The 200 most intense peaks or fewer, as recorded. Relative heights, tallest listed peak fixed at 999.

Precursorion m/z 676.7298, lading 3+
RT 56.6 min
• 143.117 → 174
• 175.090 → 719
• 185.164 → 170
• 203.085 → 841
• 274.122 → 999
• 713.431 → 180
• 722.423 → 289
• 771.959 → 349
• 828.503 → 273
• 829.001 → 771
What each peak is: 722.423 y13(2+), 771.959 y14(2+) +V, 828.503 y15(2+) +L, 203.085 b2 +MA, 274.122 b3 +A, 175.090 a2
Plausible peptides:
1. MAAVLVETDAVKKDLLALK: strong, 90%
Modifications: none; Theoretical neutral mass: 2027.1700 Da; Intensity explained: 73%; Bond coverage: 5 of 18; Residues whose order the peaks leave open: M1-A2, E7-K19

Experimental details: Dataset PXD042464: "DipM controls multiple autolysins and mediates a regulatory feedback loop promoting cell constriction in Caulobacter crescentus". Biological source: Caulobacter vibrioides. Sample conditions: strain: NA1000 derivative; material: cells; extract: anti-FLAG co-immunoprecipitation after formaldehyde crosslinking. Digestion: trypsin. Data were collected with HCD fragmentation on Q Exactive Plus.